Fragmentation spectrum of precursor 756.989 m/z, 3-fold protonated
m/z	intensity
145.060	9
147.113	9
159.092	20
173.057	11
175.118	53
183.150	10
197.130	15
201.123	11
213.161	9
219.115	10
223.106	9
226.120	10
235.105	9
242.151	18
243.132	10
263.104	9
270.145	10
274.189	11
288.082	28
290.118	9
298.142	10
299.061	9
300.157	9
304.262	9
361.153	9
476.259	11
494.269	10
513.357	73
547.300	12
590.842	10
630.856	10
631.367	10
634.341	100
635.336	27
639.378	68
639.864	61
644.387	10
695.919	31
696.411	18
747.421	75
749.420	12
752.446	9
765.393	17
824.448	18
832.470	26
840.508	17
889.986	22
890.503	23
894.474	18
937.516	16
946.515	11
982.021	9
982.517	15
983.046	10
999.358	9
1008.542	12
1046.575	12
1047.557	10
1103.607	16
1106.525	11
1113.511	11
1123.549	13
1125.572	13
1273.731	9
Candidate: YSDESGNMDFDNFISC[+57.0215]LVR
Estimated probability: 90%
Mods: carbamidomethylation on C16
Formula: C96H141N25O35S2
Share of listed intensity explained: 27%
Backbone bonds with an ion: 8 of 18
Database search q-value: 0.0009
Observed mass: 2267.945 Da
Fragment annotation: 175.12 is y1; 274.19 is y2; 547.30 is y4; 634.34 is y5; 747.42 is y6; 894.47 is y7; 1008.54 is y8; 1123.55 is y9; 1106.53 is y9-NH3; 223.11 is a2; 361.15 is internal-ISC[+57.0215]

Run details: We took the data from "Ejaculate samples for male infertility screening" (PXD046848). This sample is of Homo sapiens origin. Sample details: material: whole ejaculate; clinical group: healthy normozoospermic fertile. Proteins were proteolysed with trypsin. Instrument used: Q Exactive HF.